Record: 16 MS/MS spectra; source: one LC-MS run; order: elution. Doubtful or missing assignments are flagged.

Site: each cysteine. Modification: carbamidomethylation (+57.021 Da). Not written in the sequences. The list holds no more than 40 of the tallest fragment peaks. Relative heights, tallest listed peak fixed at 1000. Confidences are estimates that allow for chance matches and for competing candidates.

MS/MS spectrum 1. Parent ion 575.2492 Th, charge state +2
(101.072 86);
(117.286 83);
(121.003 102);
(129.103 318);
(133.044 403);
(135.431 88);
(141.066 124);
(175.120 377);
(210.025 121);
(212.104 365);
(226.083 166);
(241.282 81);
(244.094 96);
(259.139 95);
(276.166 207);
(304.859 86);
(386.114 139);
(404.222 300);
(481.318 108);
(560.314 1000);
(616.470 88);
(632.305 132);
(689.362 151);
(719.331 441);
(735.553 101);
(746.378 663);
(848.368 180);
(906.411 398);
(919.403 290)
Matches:
1. ENCGEGVQTR, very strong, 99%
Matched intensity: 60% | Bond coverage: 7 of 9 | Taxon: Homo sapiens
Fragment matches: y1 (175.120), y2 (276.166), y3 (404.222), y5 (560.314), y6 (689.362), y7 (746.378), y8 (906.411), b2 (244.094), y2-NH3 (259.139), b2-H2O (226.083), b3-H2O (386.114), immonium Q (101.072), immonium C(cam) (133.044)

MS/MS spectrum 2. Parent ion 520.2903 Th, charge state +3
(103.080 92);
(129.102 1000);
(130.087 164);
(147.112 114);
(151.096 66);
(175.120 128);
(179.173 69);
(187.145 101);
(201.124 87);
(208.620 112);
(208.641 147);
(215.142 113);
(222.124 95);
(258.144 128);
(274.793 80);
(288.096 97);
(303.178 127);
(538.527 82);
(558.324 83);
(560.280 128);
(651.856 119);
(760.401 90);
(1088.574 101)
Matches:
1. KQTLSLQAQREEK, strong, 90%
Matched intensity: 54% | Bond coverage: 5 of 12 | Taxon: Homo sapiens
Fragment matches: y1 (147.112), y6 (760.401), y9 (1088.574), y11²⁺ (651.856), b5 (558.324), y1-H2O (129.102), y1-NH3 (130.087), y2-H2O (258.144)

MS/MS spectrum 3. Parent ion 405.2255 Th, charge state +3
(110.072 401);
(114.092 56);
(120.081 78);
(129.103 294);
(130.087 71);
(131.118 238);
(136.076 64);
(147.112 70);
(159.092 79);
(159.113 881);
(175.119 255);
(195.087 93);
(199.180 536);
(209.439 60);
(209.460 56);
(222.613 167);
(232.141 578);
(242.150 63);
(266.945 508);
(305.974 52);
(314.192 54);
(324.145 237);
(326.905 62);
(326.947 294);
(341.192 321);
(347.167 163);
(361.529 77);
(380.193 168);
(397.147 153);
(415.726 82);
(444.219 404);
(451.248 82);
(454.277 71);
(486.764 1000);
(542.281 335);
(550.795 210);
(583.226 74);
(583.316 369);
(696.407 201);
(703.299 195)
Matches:
1. LQAAQEELRR, strong, 85%
Matched intensity: 23% | Bond coverage: 5 of 9
Fragment matches: y1 (175.119), y6²⁺ (415.726), y7²⁺ (451.248), y8²⁺ (486.764), y9²⁺ (550.795), b2 (242.150), y2-NH3 (314.192), y9-NH3²⁺ (542.281)

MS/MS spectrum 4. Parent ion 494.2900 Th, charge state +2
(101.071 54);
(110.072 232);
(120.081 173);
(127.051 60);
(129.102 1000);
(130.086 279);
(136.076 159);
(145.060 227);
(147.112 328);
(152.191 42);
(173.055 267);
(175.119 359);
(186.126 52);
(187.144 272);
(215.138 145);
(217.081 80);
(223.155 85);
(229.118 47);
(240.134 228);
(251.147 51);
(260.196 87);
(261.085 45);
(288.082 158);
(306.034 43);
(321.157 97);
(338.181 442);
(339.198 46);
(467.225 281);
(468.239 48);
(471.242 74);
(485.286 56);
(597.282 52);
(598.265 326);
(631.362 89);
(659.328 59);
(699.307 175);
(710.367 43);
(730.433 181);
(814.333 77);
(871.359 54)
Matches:
1. EKVEELIK, strong, 85%
Matched intensity: 43% | Bond coverage: 4 of 7
Fragment matches: y1 (147.112), y2 (260.196), y5 (631.362), y6 (730.433), y1-H2O (129.102), y1-NH3 (130.086), b2-H2O (240.134), b3-H2O (339.198), b4-H2O (468.239), b5-H2O (597.282), b5-NH3 (598.265), b6-H2O (710.367), precursor-H2O²⁺ (485.286), int VEEL (471.242)

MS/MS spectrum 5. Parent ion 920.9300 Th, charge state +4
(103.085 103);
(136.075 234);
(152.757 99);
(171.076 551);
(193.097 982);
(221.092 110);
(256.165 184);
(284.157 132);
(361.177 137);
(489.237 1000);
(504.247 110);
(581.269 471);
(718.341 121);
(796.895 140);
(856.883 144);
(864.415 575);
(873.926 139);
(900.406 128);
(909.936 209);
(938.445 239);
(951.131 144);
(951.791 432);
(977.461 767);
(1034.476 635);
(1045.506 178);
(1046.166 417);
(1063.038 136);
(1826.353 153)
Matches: no peptide assigned

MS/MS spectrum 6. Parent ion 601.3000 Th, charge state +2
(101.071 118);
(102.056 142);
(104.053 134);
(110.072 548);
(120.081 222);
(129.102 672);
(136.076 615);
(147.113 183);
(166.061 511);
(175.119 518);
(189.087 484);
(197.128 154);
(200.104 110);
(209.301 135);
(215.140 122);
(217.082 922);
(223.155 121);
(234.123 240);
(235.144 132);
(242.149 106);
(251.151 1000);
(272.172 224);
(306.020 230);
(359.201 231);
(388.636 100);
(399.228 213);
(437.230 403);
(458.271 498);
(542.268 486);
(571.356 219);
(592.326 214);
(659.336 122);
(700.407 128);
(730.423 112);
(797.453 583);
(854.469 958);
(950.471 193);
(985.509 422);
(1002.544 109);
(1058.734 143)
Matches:
1. SEMGPELVSPR, very strong, 99%
Matched intensity: 44% | Bond coverage: 9 of 10 | Taxon: Homo sapiens
Fragment matches: y1 (175.119), y2 (272.172), y3 (359.201), y4 (458.271), y5 (571.356), y6 (700.407), y7 (797.453), y7²⁺ (399.228), y8 (854.469), y9 (985.509), b2 (217.082), a2 (189.087), immonium E (102.056), immonium M (104.053)

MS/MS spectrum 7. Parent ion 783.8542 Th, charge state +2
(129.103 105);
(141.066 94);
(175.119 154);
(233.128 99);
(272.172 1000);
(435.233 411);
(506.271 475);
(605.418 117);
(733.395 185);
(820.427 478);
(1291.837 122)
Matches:
1. EKNGAEESESFSPR, weak, 50%
Fragment matches: y1 (175.119), y2 (272.172), y4 (506.271)

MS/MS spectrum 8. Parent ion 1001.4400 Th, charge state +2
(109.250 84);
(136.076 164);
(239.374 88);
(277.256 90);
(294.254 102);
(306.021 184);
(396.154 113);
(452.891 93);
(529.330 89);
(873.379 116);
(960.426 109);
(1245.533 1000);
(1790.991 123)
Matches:
1. YSYLTEPGMSPQSPCER, weak, 60%
Fragment matches: y7 (873.379), y8 (960.426), y11 (1245.533), b3-H2O (396.154), immonium Y (136.076)

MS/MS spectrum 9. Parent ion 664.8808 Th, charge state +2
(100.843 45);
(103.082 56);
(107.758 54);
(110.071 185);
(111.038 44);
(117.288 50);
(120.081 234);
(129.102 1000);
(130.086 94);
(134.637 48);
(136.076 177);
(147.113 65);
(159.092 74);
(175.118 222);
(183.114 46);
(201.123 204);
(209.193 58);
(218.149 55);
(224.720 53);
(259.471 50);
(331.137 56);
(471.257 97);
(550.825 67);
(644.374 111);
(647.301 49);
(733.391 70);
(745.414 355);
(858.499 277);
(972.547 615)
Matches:
1. DLKNITNELLR, very strong, 99%
Matched intensity: 43% | Bond coverage: 6 of 10 | Taxon: Homo sapiens
Fragment matches: y1 (175.118), y5 (644.374), y6 (745.414), y7 (858.499), y8 (972.547), y9²⁺ (550.825), b4 (471.257), a2 (201.123)

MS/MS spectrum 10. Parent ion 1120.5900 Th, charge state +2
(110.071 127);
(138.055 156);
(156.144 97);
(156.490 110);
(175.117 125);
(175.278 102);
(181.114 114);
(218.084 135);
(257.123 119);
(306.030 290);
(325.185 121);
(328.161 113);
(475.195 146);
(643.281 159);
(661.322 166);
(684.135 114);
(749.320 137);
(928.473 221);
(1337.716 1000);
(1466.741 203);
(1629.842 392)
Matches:
1. LGAGAAGLYEPGAALGPLPYPER, strong, 90%
Matched intensity: 54% | Bond coverage: 6 of 22 | Taxon: Homo sapiens
Fragment matches: y1 (175.117), y5 (661.322), y8 (928.473), y13 (1337.716), y15 (1629.842), b17 (1466.741), int GAGA (257.123)

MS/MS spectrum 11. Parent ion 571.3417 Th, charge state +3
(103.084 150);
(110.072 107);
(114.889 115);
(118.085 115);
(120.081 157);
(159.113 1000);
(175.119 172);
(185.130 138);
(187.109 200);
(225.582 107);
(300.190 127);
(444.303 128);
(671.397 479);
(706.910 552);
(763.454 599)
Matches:
1. SVLAVENLLTLDRLR, strong, 90%
Matched intensity: 79% | Bond coverage: 5 of 14 | Taxon: Homo sapiens
Fragment matches: y1 (175.119), y3 (444.303), y11²⁺ (671.397), y12²⁺ (706.910), y13²⁺ (763.454), b2 (187.109), b3 (300.190), a2 (159.113)

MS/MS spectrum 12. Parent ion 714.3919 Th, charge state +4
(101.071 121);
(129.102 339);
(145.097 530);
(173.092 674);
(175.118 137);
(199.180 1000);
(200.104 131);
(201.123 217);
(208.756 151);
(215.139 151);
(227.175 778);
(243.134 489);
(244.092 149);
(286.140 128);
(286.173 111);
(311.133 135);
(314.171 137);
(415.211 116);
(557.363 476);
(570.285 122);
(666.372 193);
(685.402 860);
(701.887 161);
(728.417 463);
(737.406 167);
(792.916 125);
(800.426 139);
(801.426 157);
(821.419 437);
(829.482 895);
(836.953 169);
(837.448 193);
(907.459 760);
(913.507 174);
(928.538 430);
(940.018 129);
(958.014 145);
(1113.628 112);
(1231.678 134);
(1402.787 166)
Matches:
1. TALEEEIKSKVDQVQDIVTGNPTVIK, strong, 90%
Matched intensity: 42% | Bond coverage: 8 of 25 | Taxon: Homo sapiens
Fragment matches: y5 (557.363), y7 (728.417), y8 (829.482), y9 (928.538), b2 (173.092), b3 (286.173), b4 (415.211), b16²⁺ (907.459), y1-H2O (129.102), a2 (145.097), int ALE (314.171), immonium Q (101.071)

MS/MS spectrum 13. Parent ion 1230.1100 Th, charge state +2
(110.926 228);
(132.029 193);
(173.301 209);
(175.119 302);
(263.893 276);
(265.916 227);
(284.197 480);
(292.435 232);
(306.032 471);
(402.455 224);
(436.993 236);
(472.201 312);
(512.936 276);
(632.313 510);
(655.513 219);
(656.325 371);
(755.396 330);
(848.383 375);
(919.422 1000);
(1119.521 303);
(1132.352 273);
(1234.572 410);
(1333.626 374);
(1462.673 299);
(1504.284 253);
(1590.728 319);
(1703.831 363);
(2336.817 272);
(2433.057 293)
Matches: none found

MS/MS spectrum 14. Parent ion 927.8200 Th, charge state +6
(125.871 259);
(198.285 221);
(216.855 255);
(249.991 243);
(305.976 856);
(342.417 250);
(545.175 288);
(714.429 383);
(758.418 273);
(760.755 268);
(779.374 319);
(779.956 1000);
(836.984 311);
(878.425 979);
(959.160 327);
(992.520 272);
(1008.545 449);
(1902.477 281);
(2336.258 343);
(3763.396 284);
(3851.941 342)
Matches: not identified

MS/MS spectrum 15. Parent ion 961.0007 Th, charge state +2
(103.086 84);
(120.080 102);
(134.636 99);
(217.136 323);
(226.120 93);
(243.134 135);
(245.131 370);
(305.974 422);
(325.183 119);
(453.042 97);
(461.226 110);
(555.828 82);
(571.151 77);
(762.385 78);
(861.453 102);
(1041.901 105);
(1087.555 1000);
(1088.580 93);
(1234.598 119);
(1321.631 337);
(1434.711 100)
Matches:
1. MLLELSFPEVMGLATNR, strong, 90%
Matched intensity: 66% | Bond coverage: 7 of 16 | Taxon: Homo sapiens
Fragment matches: y7 (762.385), y8 (861.453), y10 (1087.555), y11 (1234.598), y12 (1321.631), y13 (1434.711), b2 (245.131), a2 (217.136), int LE (243.134), immonium F (120.080)

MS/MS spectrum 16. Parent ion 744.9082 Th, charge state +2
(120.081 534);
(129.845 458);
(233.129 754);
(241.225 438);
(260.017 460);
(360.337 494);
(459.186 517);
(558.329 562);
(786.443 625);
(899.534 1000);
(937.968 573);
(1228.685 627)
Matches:
1. (ac)-AFSELLDLVGGLGR, strong, 90%
Matched intensity: 66% | Bond coverage: 4 of 13 | Taxon: Homo sapiens
Fragment matches: y6 (558.329), y8 (786.443), y9 (899.534), y12 (1228.685), b4-H2O (459.186), a2 (233.129), immonium F (120.081)

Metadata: The sample was sourced from Homo sapiens. Experimental condition: run type: fraction series; material: kidney cortex biopsy, pooled; fraction: gel slice 05. Peptides were produced with trypsin as the protease. Instrument | Q Exactive HF.